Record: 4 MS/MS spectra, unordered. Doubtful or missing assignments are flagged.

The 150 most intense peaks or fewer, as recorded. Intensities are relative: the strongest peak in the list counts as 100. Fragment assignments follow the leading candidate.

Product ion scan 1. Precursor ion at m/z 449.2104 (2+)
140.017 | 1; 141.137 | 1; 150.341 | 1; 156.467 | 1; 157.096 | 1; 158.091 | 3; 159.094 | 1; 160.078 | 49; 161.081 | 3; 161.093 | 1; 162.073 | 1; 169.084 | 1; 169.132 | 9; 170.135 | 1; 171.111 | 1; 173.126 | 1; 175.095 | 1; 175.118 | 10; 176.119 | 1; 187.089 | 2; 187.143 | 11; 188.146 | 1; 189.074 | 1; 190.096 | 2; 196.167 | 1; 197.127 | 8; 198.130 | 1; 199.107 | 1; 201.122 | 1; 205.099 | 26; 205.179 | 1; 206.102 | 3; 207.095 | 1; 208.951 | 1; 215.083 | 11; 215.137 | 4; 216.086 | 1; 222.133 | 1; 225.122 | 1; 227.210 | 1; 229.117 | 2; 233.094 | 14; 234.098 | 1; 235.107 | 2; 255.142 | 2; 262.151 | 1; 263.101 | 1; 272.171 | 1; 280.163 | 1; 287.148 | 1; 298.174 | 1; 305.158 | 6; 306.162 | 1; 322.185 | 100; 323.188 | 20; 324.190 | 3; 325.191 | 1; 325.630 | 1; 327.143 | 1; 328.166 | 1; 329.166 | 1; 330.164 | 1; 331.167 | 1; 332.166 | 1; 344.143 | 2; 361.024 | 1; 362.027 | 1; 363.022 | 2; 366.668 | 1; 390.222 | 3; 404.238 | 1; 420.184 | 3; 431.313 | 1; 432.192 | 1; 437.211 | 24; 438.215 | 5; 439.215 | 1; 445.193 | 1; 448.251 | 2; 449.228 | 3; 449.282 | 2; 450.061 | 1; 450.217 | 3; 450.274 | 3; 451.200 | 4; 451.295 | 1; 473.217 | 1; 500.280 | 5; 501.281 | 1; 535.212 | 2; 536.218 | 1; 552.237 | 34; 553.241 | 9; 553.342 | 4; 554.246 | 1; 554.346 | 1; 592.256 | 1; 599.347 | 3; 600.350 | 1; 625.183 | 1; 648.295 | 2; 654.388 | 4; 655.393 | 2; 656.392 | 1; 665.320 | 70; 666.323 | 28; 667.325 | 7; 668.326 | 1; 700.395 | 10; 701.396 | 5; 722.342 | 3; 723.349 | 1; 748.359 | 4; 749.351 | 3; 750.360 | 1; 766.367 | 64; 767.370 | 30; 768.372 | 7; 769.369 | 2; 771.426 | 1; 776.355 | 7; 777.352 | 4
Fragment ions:
* 158.091 = y1-NH3
* 175.118 = y1
* 176.119 = y1 isotope
* 187.143 = internal-TI-CO
* 188.146 = internal-TI-CO isotope
* 197.127 = internal-TI-H2O
* 198.130 = internal-TI-H2O isotope
* 201.122 = internal-ID-CO
* 205.099 = a2
* 206.102 = a2 isotope
* 215.083 = b2-H2O
* 215.137 = internal-TI
* 216.086 = b2-H2O isotope
* 229.117 = internal-ID
* 233.094 = b2
* 234.098 = b2 isotope
* 235.107 = internal-N[Deamidated]F-CO
* 263.101 = internal-N[Deamidated]F
* 305.158 = y2-NH3
* 306.162 = y2-NH3 isotope
* 322.185 = y2
* 323.188 = y2 isotope
* 324.190 = y2 2nd isotope
* 325.191 = y2 3rd isotope
* 328.166 = b3-H2O
* 330.164 = internal-TID
* 331.167 = internal-TID isotope
* 344.143 = internal-IDN[Deamidated]
* 420.184 = y3-NH3
* 437.211 = y3
* 438.215 = y3 isotope
* 439.215 = y3 2nd isotope
* 445.193 = internal-TIDN[Deamidated]
* 535.212 = y4-NH3
* 536.218 = y4-NH3 isotope
* 552.237 = y4
* 553.241 = y4 isotope
* 554.246 = y4 2nd isotope
* 648.295 = y5-NH3
* 665.320 = y5
* 666.323 = y5 isotope
* 667.325 = y5 2nd isotope
* 668.326 = y5 3rd isotope
* 748.359 = y6-H2O
* 749.351 = y6-H2O isotope
* 750.360 = y6-H2O 2nd isotope
* 766.367 = y6
* 767.370 = y6 isotope
* 768.372 = y6 2nd isotope
* 769.369 = y6 3rd isotope
Peptide: MTIDN[Deamidated]FR [high]
Formula: C38H60N10O13S

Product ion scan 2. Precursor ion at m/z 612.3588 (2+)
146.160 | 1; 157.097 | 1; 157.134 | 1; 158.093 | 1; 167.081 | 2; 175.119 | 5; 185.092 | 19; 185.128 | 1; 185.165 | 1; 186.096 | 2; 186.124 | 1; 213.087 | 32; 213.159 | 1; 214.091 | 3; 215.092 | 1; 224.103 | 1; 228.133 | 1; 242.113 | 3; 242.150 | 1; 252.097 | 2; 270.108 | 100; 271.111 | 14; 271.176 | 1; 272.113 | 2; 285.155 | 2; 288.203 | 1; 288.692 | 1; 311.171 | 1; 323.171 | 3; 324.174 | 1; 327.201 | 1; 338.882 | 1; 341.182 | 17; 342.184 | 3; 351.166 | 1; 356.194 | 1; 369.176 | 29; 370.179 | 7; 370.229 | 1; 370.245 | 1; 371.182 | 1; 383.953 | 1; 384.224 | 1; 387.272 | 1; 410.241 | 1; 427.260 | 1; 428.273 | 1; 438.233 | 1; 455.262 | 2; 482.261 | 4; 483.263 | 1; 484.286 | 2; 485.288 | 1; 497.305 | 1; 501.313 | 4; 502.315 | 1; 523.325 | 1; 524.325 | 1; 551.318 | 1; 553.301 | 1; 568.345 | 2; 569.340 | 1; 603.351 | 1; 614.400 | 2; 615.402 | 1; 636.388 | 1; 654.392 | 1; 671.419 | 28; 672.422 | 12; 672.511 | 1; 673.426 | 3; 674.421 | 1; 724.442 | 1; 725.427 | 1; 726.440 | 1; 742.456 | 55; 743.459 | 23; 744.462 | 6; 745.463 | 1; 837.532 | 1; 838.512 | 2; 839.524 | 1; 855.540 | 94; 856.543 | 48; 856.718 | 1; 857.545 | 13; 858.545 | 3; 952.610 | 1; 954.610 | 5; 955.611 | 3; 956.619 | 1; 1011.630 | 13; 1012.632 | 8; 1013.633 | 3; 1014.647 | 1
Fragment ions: none
Peptide: unassigned

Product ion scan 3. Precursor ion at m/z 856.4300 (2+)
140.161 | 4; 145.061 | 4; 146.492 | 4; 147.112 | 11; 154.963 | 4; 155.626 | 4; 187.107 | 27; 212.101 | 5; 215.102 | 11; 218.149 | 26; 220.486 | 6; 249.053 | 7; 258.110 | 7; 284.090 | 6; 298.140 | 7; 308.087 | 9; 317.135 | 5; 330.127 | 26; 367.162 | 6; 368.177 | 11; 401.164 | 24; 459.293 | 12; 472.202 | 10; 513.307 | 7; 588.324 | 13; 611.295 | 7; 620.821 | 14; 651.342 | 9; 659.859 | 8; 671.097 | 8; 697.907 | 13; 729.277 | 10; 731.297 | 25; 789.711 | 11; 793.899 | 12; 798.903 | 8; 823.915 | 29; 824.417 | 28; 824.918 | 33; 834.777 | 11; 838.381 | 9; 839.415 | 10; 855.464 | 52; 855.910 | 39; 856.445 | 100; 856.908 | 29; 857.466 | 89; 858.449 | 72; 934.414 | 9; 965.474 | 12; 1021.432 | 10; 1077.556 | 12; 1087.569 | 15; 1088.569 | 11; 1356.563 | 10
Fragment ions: none
Peptide: none found

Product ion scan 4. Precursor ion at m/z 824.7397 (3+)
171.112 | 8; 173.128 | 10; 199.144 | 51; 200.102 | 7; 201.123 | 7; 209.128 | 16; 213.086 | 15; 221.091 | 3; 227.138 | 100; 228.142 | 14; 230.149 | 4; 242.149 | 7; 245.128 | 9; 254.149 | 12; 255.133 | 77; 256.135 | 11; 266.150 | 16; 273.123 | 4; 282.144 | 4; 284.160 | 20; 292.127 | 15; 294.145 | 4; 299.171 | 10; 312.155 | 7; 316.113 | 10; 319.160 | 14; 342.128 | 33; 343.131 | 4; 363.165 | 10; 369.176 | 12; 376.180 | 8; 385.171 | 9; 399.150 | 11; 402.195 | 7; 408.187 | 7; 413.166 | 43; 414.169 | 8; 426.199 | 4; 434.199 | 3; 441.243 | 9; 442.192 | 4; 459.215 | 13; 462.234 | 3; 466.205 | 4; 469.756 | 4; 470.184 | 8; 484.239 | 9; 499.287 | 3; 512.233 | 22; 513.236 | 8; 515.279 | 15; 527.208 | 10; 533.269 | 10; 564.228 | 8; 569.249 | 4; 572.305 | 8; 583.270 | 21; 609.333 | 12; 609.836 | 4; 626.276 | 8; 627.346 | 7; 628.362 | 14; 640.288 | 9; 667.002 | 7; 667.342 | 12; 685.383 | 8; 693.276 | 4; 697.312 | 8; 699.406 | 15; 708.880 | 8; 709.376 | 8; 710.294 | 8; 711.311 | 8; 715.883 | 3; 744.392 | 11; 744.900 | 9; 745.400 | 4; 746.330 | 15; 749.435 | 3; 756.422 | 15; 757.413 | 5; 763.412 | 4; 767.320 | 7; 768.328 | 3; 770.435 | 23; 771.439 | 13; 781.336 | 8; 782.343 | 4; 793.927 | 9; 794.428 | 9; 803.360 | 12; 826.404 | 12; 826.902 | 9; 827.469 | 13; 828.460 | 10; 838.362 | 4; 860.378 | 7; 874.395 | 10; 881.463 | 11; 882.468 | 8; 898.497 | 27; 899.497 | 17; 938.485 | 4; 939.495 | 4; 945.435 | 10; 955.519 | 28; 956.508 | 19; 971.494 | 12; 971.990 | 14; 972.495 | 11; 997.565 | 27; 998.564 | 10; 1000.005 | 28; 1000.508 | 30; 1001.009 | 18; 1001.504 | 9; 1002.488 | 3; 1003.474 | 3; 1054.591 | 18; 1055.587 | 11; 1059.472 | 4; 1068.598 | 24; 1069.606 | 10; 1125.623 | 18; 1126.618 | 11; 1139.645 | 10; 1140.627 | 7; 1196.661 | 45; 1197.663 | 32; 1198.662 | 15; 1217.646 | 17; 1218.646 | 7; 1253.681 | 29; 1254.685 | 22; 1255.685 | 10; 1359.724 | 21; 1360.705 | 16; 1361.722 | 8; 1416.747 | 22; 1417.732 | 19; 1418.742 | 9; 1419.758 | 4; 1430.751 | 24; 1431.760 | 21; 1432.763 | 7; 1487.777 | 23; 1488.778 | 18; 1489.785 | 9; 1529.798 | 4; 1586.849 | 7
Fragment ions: none
Peptide: no reliable match

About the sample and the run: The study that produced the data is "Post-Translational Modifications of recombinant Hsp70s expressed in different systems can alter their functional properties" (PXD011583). The study examines post-translational modifications (phosphorylation, ubiquitination, acetylation) of recombinant Hsp70 proteins produced in different expression systems, and whether these modifications alter their functional properties. Purified proteins were separated by SDS-PAGE and gel sections were analysed by LC-MS/MS with an inclusion list of predicted modified peptides. Acquired on Q Exactive.